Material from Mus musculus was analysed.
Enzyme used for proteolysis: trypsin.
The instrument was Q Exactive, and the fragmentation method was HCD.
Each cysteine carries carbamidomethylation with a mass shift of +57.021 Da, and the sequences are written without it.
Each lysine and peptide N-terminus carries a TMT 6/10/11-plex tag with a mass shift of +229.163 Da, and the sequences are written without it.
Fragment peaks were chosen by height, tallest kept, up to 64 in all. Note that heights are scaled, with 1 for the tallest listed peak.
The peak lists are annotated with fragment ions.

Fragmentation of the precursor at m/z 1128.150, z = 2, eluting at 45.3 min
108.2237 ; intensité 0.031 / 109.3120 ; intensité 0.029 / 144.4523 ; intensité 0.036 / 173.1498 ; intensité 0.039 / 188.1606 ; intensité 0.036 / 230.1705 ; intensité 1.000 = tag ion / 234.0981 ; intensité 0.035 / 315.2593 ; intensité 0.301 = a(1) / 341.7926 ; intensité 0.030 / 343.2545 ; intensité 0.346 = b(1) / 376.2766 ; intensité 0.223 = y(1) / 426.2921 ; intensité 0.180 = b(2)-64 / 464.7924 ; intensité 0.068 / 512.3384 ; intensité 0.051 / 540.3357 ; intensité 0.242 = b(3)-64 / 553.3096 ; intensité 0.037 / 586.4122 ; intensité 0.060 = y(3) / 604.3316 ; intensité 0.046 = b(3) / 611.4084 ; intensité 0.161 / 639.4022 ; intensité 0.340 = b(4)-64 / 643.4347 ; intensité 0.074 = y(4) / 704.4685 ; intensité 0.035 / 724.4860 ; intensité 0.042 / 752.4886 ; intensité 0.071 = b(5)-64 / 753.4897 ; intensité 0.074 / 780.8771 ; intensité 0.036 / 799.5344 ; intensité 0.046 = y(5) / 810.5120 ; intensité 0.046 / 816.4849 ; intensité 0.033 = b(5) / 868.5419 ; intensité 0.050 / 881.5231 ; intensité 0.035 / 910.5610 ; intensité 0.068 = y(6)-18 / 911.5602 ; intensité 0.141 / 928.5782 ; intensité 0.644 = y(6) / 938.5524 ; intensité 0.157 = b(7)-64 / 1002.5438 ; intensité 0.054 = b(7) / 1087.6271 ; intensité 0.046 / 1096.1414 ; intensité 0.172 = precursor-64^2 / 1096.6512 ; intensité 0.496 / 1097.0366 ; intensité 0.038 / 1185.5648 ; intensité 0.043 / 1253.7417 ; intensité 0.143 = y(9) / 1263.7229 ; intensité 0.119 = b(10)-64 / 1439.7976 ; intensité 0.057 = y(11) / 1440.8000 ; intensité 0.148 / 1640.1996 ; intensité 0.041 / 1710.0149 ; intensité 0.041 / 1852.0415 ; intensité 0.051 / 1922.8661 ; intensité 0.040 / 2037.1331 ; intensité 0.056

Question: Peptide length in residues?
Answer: Residue count: 16.

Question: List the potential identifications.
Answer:
#1 IM[Oxidation]NVIGEPIDERGPIK	almost certain, 99%

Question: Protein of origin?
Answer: ATP synthase F(1) complex catalytic subunit beta, mitochondrial (Atp5f1b, P56480), residues 144 to 159.